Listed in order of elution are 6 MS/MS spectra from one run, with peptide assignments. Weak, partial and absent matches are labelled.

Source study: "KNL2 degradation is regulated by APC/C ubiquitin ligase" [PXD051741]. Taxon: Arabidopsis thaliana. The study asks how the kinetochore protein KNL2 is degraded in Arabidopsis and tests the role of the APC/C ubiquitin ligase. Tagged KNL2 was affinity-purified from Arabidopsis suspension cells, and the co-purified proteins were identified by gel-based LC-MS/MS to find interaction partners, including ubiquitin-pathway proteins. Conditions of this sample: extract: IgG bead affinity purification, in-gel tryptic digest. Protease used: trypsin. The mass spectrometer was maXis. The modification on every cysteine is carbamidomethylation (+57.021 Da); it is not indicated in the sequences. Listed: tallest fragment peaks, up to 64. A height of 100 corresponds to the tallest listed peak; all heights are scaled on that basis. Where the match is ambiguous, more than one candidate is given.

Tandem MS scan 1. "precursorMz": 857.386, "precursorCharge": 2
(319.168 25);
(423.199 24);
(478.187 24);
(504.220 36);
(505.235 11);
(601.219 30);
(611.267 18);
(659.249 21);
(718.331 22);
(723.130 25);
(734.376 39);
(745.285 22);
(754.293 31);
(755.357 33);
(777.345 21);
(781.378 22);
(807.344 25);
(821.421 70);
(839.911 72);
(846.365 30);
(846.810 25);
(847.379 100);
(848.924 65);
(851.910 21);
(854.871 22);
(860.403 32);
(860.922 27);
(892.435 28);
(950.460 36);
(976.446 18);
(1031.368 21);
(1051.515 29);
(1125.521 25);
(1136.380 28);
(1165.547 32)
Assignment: YAANENTESSNTIGSR, probable
Mods: none; Formula: C68H108N22O30
Fragment ions:
y3	319.168
y7	734.376
y8	821.421
y9	950.460
y10	1051.515
y11	1165.547

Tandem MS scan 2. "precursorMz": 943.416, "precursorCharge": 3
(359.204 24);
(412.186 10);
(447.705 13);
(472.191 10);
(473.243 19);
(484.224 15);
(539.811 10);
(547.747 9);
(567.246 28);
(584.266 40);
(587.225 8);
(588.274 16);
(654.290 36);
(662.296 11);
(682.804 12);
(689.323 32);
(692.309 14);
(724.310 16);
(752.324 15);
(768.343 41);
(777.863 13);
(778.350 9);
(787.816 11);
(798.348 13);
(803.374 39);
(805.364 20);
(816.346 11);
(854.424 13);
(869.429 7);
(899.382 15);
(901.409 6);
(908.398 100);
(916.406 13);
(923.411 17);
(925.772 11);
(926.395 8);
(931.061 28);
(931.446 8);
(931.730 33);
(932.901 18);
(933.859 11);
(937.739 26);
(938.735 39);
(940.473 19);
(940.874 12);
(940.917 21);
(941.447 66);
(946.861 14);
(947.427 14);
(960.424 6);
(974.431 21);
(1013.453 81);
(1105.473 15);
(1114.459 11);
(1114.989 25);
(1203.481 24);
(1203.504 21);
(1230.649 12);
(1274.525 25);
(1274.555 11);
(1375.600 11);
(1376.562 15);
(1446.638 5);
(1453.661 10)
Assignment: QPAESAPSSGTPSQGATANDGNNTN[Deamidated]GGPSR, confident
Mods: deamidation on N25; Formula: C110H174N38O50
Fragment ions:
y3	359.204
y5	473.243
y6	588.274
y7	689.323
y8	803.374
y10	974.431
y12	1203.504
y13	1274.525
y14	1375.600
y15	1446.638
y16(2+)	752.324
y17(2+)	816.346
y19(2+)	908.398
b6	584.266
b8	768.343
b11	1013.453
b16	1453.661
y9-H2O	899.382
y24-NH3(2+)	1114.459
b6-NH3	567.246
parent-NH3(3+)	937.739

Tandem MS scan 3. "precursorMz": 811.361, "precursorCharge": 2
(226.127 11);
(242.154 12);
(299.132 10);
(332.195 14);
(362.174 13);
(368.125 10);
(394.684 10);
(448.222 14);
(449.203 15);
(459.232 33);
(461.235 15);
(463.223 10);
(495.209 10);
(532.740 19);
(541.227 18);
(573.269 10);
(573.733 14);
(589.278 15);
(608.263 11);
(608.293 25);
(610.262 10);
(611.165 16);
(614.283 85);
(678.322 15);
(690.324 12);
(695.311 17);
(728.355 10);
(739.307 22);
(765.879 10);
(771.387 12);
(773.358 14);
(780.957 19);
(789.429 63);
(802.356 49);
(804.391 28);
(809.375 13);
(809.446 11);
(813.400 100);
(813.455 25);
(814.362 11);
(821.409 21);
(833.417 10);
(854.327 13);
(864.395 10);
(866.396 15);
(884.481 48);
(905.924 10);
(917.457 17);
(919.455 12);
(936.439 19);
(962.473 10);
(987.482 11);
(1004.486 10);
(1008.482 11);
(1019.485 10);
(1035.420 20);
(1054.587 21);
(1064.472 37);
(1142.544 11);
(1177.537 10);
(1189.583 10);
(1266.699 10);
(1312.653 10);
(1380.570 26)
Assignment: QLSDNPLDMSSSN[Deamidated]GR, likely
Fragment ions:
y6	608.263
y7	739.307
y8	854.327
y10	1064.472
y10(2+)	532.740
y13	1380.570
b2	242.154
b5-NH3	541.227
b8-NH3	866.396
parent-H2O(2+)	802.356

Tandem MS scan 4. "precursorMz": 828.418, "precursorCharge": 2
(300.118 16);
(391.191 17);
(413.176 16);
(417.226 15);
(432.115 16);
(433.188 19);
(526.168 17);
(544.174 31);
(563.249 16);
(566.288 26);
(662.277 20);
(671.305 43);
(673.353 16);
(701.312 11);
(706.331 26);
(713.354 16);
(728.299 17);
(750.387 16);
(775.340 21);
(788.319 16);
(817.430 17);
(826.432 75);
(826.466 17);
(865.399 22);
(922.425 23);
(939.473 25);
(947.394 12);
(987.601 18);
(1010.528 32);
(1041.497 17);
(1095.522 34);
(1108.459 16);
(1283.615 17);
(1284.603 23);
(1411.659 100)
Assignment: SIHVEPSDGFDVGAIL, likely
Fragment ions:
b5	566.288
b7	750.387
b8	865.399
b9	922.425
b12	1283.615
b14	1411.659
b14(2+)	706.331
PSD internal	300.118

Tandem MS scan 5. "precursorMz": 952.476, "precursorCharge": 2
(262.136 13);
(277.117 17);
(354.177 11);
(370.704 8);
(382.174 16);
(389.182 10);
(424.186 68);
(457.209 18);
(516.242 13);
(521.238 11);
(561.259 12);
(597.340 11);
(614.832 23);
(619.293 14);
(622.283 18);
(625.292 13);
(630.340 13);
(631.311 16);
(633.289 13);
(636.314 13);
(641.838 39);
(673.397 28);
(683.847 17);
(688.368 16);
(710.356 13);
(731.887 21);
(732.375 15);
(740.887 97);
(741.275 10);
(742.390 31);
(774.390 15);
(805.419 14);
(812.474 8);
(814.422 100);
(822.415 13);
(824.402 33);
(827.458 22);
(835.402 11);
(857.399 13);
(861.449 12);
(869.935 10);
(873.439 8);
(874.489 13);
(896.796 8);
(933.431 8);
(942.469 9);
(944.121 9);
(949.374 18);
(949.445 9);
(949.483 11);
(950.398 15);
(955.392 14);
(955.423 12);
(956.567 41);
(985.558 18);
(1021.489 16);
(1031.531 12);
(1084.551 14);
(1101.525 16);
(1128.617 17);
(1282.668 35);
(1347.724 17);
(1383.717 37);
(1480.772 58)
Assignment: FEFPTPDDKPGPPIISF, probable
Mods: none; Formula: C92H130N18O26
Fragment ions:
y6	673.397
y8	827.458
y12	1282.668
y12(2+)	641.838
y13	1383.717
y14	1480.772
y14(2+)	740.887
y15(2+)	814.422
b2	277.117
b3	424.186
b4	521.238
b5	622.283
b16(2+)	869.935
y13-NH3(2+)	683.847
y14-H2O(2+)	731.887
y14-NH3(2+)	732.375
y15-H2O(2+)	805.419

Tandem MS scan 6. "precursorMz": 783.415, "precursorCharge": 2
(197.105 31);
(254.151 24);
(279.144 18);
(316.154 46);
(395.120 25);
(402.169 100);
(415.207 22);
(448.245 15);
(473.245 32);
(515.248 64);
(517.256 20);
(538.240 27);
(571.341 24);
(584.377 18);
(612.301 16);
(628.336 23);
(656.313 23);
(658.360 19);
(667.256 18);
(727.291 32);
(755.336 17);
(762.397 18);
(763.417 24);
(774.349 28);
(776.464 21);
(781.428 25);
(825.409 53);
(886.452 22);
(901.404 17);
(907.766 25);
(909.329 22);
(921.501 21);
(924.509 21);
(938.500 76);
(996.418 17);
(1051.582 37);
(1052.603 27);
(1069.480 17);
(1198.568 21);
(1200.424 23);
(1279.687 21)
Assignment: [Delta:H(2)C(2)]-LM[Oxidation]DIIINSLYSNK, possible
Fragment ions:
y7	825.409
y8	938.500
y9	1051.582
y11	1279.687
b3	402.169
b4	515.248
b5	628.336